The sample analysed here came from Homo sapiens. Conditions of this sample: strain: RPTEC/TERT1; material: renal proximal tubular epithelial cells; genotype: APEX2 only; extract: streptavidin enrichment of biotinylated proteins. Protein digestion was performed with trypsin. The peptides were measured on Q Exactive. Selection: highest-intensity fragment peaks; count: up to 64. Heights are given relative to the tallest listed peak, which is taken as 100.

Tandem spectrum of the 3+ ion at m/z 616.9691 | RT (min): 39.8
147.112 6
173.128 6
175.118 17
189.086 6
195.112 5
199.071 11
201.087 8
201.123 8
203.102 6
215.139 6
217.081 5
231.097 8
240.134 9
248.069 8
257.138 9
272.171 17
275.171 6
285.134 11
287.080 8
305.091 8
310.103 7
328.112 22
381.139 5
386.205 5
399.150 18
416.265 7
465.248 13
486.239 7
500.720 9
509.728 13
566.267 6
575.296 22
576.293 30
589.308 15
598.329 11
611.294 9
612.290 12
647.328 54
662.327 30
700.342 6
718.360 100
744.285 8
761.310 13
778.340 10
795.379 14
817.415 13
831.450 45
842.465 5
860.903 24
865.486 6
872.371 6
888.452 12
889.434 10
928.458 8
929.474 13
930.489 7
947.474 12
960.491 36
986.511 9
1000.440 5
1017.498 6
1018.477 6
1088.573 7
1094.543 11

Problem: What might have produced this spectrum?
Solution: {"KMEENEKELAAC[Carbamidomethyl]QLR": "very high"}

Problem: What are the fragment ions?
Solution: 175.12 y1, 416.27 y3, 500.72 b8-H2O 2+, 509.73 b8 2+, 566.27 b9 2+, 576.29 y4, 611.29 precursor-NH3 3+, 647.33 y5, 718.36 y6, 744.29 b6-NH3, 761.31 b6, 795.38 y13 2+, 831.45 y7, 860.90 y14 2+, 872.37 b7-NH3, 960.49 y8, 1000.44 b8-H2O, 1088.57 y9
Probable second peptide in the scan: ESEAVEWQQK (2+), giving 147.11 y1, 217.08 b2, 275.17 y2, 589.31 y4, 817.42 y6, 888.45 y7, 1017.50 y8